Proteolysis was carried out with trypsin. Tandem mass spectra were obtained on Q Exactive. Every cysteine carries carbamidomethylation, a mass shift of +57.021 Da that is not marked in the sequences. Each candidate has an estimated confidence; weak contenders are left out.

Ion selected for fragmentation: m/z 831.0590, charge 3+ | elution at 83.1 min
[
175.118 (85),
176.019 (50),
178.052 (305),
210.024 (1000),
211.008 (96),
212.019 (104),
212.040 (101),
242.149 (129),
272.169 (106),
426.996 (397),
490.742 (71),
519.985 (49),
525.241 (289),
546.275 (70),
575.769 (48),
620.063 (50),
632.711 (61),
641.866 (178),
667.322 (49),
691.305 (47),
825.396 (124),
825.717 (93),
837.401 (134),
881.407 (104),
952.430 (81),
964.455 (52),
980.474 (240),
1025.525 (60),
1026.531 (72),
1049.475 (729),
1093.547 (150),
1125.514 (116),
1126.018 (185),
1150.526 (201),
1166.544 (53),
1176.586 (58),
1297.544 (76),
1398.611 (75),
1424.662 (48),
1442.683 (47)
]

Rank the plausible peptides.
IQEASHSQVLTM(ox)TPDYQSHFR (0.99)

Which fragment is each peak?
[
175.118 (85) y1,
176.019 (50) ?,
178.052 (305) ?,
210.024 (1000) ?,
211.008 (96) ?,
212.019 (104) ?,
212.040 (101) ?,
242.149 (129) b2,
272.169 (106) ?,
426.996 (397) ?,
490.742 (71) b9^2,
519.985 (49) ?,
525.241 (289) y8^2,
546.275 (70) y4,
575.769 (48) y9^2,
620.063 (50) ?,
632.711 (61) ?,
641.866 (178) ?,
667.322 (49) ?,
691.305 (47) ?,
825.396 (124) ?,
825.717 (93) ?,
837.401 (134) y6,
881.407 (104) b8,
952.430 (81) y7,
964.455 (52) b17-H2O^2,
980.474 (240) b9,
1025.525 (60) ?,
1026.531 (72) ?,
1049.475 (729) y8,
1093.547 (150) b10,
1125.514 (116) y19^2,
1126.018 (185) y19^2 13C,
1150.526 (201) y9,
1166.544 (53) ?,
1176.586 (58) b11-H2O,
1297.544 (76) y10,
1398.611 (75) y11,
1424.662 (48) b13-H2O,
1442.683 (47) b13
]

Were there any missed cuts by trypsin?
Zero.